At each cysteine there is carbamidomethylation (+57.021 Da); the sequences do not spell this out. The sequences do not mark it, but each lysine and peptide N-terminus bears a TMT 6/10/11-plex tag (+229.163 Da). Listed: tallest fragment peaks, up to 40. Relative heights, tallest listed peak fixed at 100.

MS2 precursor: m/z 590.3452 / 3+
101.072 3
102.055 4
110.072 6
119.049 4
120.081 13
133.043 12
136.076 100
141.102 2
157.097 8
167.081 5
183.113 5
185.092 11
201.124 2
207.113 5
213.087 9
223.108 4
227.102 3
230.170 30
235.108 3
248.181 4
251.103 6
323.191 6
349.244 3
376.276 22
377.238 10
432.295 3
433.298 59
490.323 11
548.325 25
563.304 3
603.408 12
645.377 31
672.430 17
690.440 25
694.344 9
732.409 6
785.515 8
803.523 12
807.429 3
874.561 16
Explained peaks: y1+ at 376.276 | y2+ at 433.298 | y3+ at 548.325 | y4+ at 645.377 | y4++ at 323.191 | y5+ at 732.409 | b1+ at 377.238 | b2+ at 490.323 | b3+ at 603.408 | b4+ at 690.440 | b5+ at 803.523 | b6+ at 874.561 | b4-H2O+ at 672.430 | b5-H2O+ at 785.515 | a1+ at 349.244 | SP-CO internal at 157.097 | SP-H2O internal at 167.081 | LS-H2O internal at 183.113 | SP internal at 185.092 | LS internal at 201.124 | AY-CO internal at 207.113 | PD internal at 213.087 | YS-CO internal at 223.108 | AY internal at 235.108 | YS internal at 251.103 | imm(F) at 120.081 | imm(Y) at 136.076 | whole tag at 230.170
Match: FILSIAYSPDGK [confident, 99%]
Mods: only the fixed ones
Formula: C78[13C]8H135N15[15N]2O22
Theoretical neutral mass: 1768.0177 Da
Precursor error: -2.2 ppm
Share of listed intensity explained: 89%
Backbone bonds with an ion: 11 of 11
Species: Homo sapiens
Neutral mass: 1768.014 Da
Order not fixed by the main ion series: none

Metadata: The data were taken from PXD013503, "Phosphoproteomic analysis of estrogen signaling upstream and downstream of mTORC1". The sample material stems from Homo sapiens. Recorded for this sample: strain: MCF-7; material: cells; mixed conditions: estrogen; estrogen plus rapamycin. The mass spectrometer used for acquisition was Q Exactive.